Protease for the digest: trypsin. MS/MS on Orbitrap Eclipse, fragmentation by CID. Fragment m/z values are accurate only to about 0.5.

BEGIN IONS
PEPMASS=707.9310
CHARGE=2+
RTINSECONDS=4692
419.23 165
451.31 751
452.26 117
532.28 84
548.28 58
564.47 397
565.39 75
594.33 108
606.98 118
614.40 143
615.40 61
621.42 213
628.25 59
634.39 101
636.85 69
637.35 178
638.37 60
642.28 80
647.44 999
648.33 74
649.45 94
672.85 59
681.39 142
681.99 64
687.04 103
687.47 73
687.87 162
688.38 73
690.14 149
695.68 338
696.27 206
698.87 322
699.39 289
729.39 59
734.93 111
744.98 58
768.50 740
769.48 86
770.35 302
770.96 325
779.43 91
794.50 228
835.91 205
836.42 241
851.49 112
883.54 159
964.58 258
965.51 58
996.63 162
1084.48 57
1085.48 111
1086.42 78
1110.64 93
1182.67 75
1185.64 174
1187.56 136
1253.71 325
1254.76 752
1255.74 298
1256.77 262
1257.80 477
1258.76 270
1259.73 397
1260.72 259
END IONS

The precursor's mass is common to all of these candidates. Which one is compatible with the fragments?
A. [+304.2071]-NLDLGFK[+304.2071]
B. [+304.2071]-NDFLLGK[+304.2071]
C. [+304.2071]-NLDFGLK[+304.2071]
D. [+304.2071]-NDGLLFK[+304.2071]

Answer: C
Compare the matched b and y ions: 8 for A, 8 for B, 12 for C and 4 for D.

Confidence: almost certain
Interpreted peaks: 419.23 is b1; 451.31 is y1; 452.26 is y1 M+1; 532.28 is b2; 564.47 is y2; 565.39 is y2 M+1; 621.42 is y3; 647.44 is b3; 648.33 is b3 M+1; 698.87 is precursor-H2O++; 768.50 is y4; 769.48 is y4 M+1; 794.50 is b4; 851.49 is b5; 883.54 is y5; 964.58 is b6; 965.51 is b6 M+1; 996.63 is y6